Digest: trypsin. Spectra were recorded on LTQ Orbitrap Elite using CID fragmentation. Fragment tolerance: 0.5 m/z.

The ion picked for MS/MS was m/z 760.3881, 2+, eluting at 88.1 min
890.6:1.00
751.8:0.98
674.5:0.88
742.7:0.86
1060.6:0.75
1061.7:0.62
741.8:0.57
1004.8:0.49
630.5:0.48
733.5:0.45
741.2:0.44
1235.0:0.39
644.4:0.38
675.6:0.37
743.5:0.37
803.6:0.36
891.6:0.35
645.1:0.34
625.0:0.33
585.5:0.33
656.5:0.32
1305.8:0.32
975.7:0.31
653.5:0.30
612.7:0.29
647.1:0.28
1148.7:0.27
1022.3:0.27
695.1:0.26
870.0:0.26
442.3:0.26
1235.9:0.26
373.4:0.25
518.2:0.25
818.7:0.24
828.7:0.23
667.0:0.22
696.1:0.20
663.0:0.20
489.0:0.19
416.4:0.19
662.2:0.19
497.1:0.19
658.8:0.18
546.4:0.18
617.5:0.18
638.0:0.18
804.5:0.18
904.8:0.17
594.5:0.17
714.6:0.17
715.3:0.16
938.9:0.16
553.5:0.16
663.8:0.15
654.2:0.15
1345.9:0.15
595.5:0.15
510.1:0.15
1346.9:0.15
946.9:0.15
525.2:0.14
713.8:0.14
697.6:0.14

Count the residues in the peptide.
A total of 14 residues.

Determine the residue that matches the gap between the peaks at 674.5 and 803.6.
The interval measures 129.1 and matches glutamate (E), residue mass 129.0.

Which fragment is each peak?
y7 at 890.6, precursor-H2O²⁺ at 751.8, y5 at 674.5, y9 at 1060.6, y9+i at 1061.7, b7 at 630.5, y5+i at 675.6, y6 at 803.6, y7+i at 891.6, y12 at 1305.8, b10 at 975.7, y12²⁺ at 653.5, b5-H2O at 442.3, b4 at 373.4, b9-H2O at 828.7, y3 at 416.4, y6+i at 804.5, b13 at 1345.9, b13+i at 1346.9

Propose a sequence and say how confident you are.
{"ITASSGLSEEEIQR": "99%"}

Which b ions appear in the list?
b4, b7, b10 and b13.

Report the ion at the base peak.
You are looking at y7 at m/z 890.6, which corresponds to the last 7 residues (SEEEIQR), charge 1+.